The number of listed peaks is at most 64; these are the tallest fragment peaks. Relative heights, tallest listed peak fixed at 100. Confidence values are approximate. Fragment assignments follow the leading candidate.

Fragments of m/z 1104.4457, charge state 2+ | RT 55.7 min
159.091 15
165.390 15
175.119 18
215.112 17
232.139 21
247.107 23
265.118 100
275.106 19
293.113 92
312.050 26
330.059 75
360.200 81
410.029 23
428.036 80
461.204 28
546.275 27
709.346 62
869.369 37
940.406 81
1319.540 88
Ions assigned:
- y1, 175.119
- y2, 232.139
- y4, 360.200
- y5, 546.275
- y6, 709.346
- y7, 869.369
- y8, 940.406
- y11, 1319.540
- b2, 293.113
- y2-17, 215.112
- b2-18, 275.106
- b4-18, 461.204
- a2, 265.118
- Imm-W, 159.091
Hits: {"EYVSSC[Carbamidomethyl]YSEYAC[Carbamidomethyl]YWGAGR": "99%"}
Mods: carbamidomethylation on C6 and carbamidomethylation on C12; Backbone bonds with an ion: 9 of 17; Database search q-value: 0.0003

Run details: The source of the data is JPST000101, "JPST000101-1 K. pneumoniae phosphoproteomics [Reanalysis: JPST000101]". The sample was obtained from Klebsiella pneumoniae. Recorded for this sample: extract: phosphopeptide enrichment. Proteins were subjected to digestion with trypsin. The spectra were recorded on TripleTOF 5600.